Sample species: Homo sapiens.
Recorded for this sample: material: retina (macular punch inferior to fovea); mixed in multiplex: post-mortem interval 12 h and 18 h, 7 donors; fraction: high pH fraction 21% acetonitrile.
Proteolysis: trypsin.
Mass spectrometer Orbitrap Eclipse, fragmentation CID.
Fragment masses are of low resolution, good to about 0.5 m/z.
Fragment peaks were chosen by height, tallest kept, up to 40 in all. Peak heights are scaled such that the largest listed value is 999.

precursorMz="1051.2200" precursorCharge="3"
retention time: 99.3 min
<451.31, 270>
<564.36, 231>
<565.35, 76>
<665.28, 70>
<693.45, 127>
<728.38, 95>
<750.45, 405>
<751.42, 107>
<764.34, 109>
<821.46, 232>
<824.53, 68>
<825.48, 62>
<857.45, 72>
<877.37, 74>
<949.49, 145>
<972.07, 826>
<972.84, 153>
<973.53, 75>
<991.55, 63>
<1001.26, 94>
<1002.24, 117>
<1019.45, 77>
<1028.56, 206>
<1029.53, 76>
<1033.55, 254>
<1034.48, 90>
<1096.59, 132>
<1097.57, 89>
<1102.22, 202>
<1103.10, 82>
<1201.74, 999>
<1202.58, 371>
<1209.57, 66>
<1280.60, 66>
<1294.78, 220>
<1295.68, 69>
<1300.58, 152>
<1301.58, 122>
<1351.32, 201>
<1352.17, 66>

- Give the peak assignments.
  451.31 -> y1, 564.36 -> y2, 565.35 -> y2 13C, 693.45 -> y3, 750.45 -> y4, 751.42 -> y4 13C, 821.46 -> y5, 949.49 -> y6, 972.07 -> b16++, 1019.45 -> b17-H2O++, 1028.56 -> b17++, 1096.59 -> y7, 1097.57 -> y7 13C, 1102.22 -> b18++, 1201.74 -> b20++, 1209.57 -> y8, 1280.60 -> y9, 1294.78 -> b22++, 1300.58 -> b10, 1301.58 -> b10 13C, 1351.32 -> b23++

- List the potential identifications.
  [+304.2071]-PDAGIDEAQVEQDAQALFQAGELK[+304.2071]
P(correct): 0.99

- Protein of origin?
  Annexin A5 (ANXA5, P08758), residues 163 to 186.

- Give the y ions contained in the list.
  y1, y2, y3, y4, y5, y6, y7, y8 and y9.

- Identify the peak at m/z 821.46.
  m/z 821.46, ion y5, the last 5 residues (AGELK), charge 1+.